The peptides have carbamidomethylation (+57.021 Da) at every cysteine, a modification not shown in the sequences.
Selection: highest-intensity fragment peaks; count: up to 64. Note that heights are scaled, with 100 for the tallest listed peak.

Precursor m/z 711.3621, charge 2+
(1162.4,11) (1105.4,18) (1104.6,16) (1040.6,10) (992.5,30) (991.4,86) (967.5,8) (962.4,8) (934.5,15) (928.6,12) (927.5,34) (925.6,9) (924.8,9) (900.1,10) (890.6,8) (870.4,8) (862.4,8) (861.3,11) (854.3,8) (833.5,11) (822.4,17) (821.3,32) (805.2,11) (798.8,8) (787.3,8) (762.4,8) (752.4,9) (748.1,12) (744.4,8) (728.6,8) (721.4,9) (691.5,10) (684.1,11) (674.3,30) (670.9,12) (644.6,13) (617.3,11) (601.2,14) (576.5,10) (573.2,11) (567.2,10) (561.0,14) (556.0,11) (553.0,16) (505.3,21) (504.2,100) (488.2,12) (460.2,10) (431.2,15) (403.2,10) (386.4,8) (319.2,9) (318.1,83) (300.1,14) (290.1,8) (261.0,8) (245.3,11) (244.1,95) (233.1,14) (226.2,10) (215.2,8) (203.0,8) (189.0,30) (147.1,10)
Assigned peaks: 504.2 -> y4 | 244.1 -> y2 | 991.4 -> y9 | 318.1 -> b3 | 821.3 -> y7 | 189.0 -> b2 | 992.5 -> y9 M+1 | 674.3 -> y6 | 505.3 -> y4 M+1 | 822.4 -> y7 M+1 | 553.0 -> y10^2 | 1104.6 -> y10 | 431.2 -> b4 | 934.5 -> y8 | 601.2 -> b6 | 488.2 -> b5 | 573.2 -> a6 | 805.2 -> b8 | 617.3 -> y5 | 147.1 -> y1 | 460.2 -> a5 | 403.2 -> a4 | 787.3 -> b8-H2O | 290.1 -> a3
Assignment: MGELGLM[Oxidation]GIPYPK (0.99)
Calculated mass: 1420.7094 Da
Matched intensity: 62%
Bond coverage: 10 of 12
From protein: Rubredoxin (HMPREF0389_01462, D6GTM4)
Position in protein: 45-57

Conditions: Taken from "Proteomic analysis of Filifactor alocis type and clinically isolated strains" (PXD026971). organism=Filifactor alocis. The proteins underwent trypsin digestion. Run on Orbitrap Fusion, fragmented with HCD. MS2 resolution: low (0.5 m/z tolerance).